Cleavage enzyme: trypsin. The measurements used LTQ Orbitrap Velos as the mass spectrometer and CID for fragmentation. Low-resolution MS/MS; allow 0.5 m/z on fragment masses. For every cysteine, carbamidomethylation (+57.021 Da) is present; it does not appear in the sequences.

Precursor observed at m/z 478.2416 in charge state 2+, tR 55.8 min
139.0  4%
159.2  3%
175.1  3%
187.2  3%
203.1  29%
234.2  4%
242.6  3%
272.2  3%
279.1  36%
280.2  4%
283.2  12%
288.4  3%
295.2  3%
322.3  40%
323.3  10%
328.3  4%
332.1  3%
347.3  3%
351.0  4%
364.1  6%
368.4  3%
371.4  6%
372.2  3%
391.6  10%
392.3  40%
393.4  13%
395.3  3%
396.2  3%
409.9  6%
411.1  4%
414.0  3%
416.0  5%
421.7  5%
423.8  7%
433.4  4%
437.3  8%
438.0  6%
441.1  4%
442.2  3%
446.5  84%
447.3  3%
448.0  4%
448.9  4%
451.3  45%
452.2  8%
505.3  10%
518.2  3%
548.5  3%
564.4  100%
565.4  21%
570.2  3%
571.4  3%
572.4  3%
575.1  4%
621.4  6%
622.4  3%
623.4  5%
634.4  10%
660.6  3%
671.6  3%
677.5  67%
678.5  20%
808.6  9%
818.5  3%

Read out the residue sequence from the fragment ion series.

Charge 2+ and m/z 478.2416 put the neutral mass of the precursor at 954.469 Da.

Take water plus a proton (19.018) as the start and read the y series from the C-terminus:
y1 175.1: +156.1 = R
y2 322.3: +147.2 = F
y3 451.3: +129.0 = E
y4 564.4: +113.1 = L/I
y5 677.5: +113.1 = L/I
y6 808.6: +131.1 = M
How far from the last y ion to MH+? 146.9 = perhaps F, or M(+15.99)

Starting from a proton (1.007), the b series reads from the N-terminus:
b2 279.1: +278.1 = a gap consistent with D + Y, or F + M, or M + M(+15.99)
b3 392.3: +113.2 = L/I
b4 505.3: +113.0 = L/I
b5 634.4: +129.1 = E
Beyond the last b ion, up to the whole peptide (MH+, less water): 303.1 = a gap consistent with F + R, or M(+15.99) + R

Reading, N- to C-terminus: [146.9]MLLEFR (unresolved stretches are given as masses). Any L could be I.

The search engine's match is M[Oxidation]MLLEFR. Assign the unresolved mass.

M[Oxidation] weighs 147.035, for the gap of 146.9.
The whole peptide comes to 954.467 Da, against 954.469 measured.

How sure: 0.90
Could also be: MM[Oxidation]LLEFR - 0.05
Marked peaks, taking the likeliest candidate: 175.1 = y1; 279.1 = b2; 322.3 = y2; 364.1 = a3; 392.3 = b3; 393.4 = b3 M+1; 433.4 = y3-H2O; 451.3 = y3; 452.2 = y3 M+1; 505.3 = b4; 564.4 = y4; 565.4 = y4 M+1; 634.4 = b5; 677.5 = y5; 678.5 = y5 M+1; 808.6 = y6